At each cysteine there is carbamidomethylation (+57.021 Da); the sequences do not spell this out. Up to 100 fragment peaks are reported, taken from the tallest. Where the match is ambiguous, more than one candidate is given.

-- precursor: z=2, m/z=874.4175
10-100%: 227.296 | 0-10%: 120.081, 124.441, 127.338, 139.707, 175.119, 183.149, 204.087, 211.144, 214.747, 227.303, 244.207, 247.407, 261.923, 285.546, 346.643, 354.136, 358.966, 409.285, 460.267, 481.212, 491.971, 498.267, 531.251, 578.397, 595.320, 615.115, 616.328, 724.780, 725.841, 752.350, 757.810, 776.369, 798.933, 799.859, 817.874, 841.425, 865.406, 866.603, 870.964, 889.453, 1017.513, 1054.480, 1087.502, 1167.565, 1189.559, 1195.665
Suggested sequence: LPSSSSGDQLGSGDWVR
Chance of being right: 99%
Next best: none close
Theoretical neutral mass: 1746.8173 Da | Precursor mass error: +1.8 ppm | Intensity explained: 18% | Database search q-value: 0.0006 | Source protein: Beta-sarcoglycan (SGCB, Q16585) | Location: 268-284 | Protein's organism: Homo sapiens | Residues the ladder does not order: G7-D8, G11-D14, W15-V16
Marked peaks: 175.119 y1, 183.149 a2, 211.144 b2, 460.267 y3, 776.369 y7, 817.874 y16 2+, 865.406 p-H2O 2+, 889.453 y8, 1017.513 y9, 1189.559 y11

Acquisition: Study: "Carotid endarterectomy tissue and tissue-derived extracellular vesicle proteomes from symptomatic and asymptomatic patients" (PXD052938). The biological material was derived from Homo sapiens. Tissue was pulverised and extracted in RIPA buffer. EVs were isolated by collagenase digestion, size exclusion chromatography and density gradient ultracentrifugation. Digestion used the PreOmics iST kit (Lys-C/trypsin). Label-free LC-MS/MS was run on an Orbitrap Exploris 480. The digesting enzyme was trypsin. Mass spectrometer: Orbitrap Exploris 480. Fragmentation method: HCD.